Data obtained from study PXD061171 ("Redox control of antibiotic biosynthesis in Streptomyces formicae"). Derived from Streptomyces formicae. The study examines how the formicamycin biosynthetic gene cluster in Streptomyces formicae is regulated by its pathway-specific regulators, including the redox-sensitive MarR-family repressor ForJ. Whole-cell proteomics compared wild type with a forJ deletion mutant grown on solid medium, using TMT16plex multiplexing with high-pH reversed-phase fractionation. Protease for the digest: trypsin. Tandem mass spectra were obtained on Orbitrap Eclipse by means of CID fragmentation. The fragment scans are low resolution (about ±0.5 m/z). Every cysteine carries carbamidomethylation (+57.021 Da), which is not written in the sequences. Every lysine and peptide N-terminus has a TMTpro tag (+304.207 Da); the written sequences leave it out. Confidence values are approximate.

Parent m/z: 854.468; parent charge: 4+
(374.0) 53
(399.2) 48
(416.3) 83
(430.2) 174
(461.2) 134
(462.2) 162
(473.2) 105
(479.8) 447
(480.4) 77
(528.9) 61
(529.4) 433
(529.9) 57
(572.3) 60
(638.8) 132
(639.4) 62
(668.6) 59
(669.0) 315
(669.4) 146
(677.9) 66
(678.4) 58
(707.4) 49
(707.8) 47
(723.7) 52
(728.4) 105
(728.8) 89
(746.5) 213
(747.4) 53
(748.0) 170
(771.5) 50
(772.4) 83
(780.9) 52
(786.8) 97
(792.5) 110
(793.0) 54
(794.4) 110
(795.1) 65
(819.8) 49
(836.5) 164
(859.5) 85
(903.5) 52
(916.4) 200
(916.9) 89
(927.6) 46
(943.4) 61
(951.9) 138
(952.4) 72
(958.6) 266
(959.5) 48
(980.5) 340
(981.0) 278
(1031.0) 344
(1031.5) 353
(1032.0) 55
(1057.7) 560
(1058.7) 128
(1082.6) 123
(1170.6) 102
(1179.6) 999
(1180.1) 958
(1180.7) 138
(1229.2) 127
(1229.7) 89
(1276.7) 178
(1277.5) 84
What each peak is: y4 416.3 | y5 +G 473.2 | y6 +V 572.3 | y8 +AE 772.4 | y9 +M 903.5 | y11 +EF 1179.6 | y12 +P 1276.7 | y12++ 638.8 | y15++ +PLT 794.4 | y17++ +ED 916.4 | y18++ +A 951.9 | y19++ +G 980.5 | y20++ +T 1031.5 | y23++ +PTV 1180.1 | y24++ +V 1229.2 | b5 746.5 | b6 +L 859.5 | b7 +V 958.6 | b7++ 479.8 | b8 +V 1057.7 | b8++ 529.4 | y4-NH3 399.2 | y23-H2O++ 1170.6 | b5-H2O or b12++ 728.4 | b5 13C 747.4 | b7 13C 959.5 | b8 13C 1058.7 | y12 13C 1277.5
Match: VASLALVVPTVTGAEDPLTPEFMAEVGGLAR
Reliability: firm
PTMs: only the fixed ones
Molecular formula: C147[13C]7H253N35[15N]2O47S
Monoisotopic mass: 3413.8441 Da
Matched intensity: 63%
Bonds covered: 16 of 30
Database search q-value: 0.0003
Species: Streptomyces formicae
Stretches of unproven order: V1-A5, P9-V11, E15-D16, P17-T19, E21-F22, A24-E25, G28-R31